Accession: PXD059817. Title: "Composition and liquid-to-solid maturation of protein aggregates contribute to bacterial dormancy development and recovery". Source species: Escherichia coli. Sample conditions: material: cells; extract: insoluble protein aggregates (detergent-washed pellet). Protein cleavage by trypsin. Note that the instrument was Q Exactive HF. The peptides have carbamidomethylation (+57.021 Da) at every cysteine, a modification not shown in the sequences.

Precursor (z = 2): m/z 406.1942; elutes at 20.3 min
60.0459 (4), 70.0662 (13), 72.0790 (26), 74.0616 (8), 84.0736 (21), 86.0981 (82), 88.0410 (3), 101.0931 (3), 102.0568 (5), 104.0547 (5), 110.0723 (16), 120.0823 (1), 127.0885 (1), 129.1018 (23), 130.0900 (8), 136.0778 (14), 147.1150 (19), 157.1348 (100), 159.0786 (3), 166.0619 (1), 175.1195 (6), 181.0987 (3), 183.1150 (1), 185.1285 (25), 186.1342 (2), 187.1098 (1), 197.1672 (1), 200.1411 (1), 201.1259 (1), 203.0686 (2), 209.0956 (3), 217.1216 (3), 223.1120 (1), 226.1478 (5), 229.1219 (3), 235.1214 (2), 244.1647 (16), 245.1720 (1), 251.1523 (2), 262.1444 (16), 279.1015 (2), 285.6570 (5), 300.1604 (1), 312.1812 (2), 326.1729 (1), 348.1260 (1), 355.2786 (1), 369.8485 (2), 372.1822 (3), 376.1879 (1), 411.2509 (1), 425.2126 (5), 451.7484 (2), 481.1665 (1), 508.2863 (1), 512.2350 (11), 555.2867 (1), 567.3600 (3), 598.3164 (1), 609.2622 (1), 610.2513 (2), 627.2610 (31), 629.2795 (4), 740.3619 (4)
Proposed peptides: {"ALDSYDK": 0.90}
Mods: none; Monoisotopic mass: 810.3759 Da; Share of listed intensity explained: 65%; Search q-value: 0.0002; Protein's organism: Escherichia coli; Precursor neutral mass: 810.374 Da
Identified fragments:
- y1, 147.1150
- y2, 262.1444
- y3, 425.2126
- y4, 512.2350
- y5, 627.2610
- y6, 740.3619
- b2, 185.1285
- b3, 300.1604
- y1-H2O, 129.1018
- y5-H2O, 609.2622
- y5-NH3, 610.2513
- a2, 157.1348
- internal LD-CO, 201.1259
- internal DS, 203.0686
- internal LD, 229.1219
- internal YD, 279.1015
- imm(S), 60.0459
- imm(L/I), 86.0981
- imm(D), 88.0410
- imm(Y), 136.0778
- b2 13C, 186.1342